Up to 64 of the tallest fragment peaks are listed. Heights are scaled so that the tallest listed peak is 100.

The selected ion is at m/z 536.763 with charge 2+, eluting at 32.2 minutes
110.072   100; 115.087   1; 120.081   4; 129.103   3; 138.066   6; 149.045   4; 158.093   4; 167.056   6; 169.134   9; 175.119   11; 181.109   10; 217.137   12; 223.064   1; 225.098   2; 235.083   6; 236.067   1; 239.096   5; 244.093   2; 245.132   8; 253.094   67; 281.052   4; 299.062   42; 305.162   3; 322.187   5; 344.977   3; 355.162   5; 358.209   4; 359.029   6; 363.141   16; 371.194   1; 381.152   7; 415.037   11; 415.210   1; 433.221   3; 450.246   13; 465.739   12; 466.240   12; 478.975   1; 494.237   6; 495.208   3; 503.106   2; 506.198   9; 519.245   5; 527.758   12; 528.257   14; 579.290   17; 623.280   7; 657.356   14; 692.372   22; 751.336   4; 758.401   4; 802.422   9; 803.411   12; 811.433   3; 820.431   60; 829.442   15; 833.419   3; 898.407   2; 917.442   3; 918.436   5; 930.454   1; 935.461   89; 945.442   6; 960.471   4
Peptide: HDQLEQFR (99%)
Molecular formula: C46H69N15O15
Theoretical neutral mass: 1071.5098 Da
Matched intensity: 70%
Cleavages seen: 7 of 7
Protein's organism: Homo sapiens
Precursor neutral mass: 1071.511 Da
Residues whose order the peaks leave open: none
Peak identities: 110.072 imm H | 120.081 imm F | 158.093 y1-NH3 | 175.119 y1 | 225.098 a2 | 235.083 b2-H2O | 244.093 DQ internal | 253.094 b2 | 305.162 y2-NH3 | 322.187 y2 | 363.141 b3-H2O | 371.194 QLE internal | 381.152 b3 | 433.221 y3-NH3 | 450.246 y3 | 466.240 a4 | 494.237 b4 | 527.758 precursor-H2O++ | 528.257 precursor-H2O++ isotope | 579.290 y4 | 623.280 b5 | 692.372 y5 | 751.336 b6 | 802.422 y6-H2O | 803.411 y6-NH3 | 820.431 y6 | 898.407 b7 | 917.442 y7-H2O | 918.436 y7-NH3 | 935.461 y7

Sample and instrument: Source species: Homo sapiens. The method of fragmentation was HCD.